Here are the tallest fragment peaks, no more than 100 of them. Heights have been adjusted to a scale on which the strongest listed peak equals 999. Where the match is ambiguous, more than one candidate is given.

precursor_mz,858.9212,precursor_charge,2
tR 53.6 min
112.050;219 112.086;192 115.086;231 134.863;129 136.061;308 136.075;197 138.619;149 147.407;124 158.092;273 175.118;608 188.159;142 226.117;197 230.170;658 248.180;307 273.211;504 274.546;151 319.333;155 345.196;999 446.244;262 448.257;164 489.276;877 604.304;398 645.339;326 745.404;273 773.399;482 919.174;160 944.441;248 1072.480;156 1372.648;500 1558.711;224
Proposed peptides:
  [TMT6plex]-N[Deamidated]TAGAQPQDDSIGGR - 0.99
Modified residues: a TMT 6/10/11-plex tag on the N-terminus and deamidation on N1; Monoisotopic mass: 1715.8277 Da; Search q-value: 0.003; Protein: E3 ubiquitin-protein ligase TRIP12 (TRIP12, Q14669); Protein positions: 19-33; Measured neutral mass: 1715.828 Da; Stretches of unproven order: A3-A5, P7-D9, S11-G14
Peak assignments: 175.118 [y1] | 489.276 [y5] | 604.304 [y6] | 944.441 [y9] | 1372.648 [y14] | 345.196 [b1] | 446.244 [b2] | 645.339 [b5] | 773.399 [b6] | 158.092 [y1-17] | 745.404 [a6] | 226.117 [QP internal] | 112.086 [Imm-R-17] | 230.170 [intact tag]

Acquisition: Organism: Homo sapiens. Sample details: strain: MIA PaCa-2; material: cells. Digestion of the proteins employed trypsin. Tandem mass spectra were obtained on Q Exactive.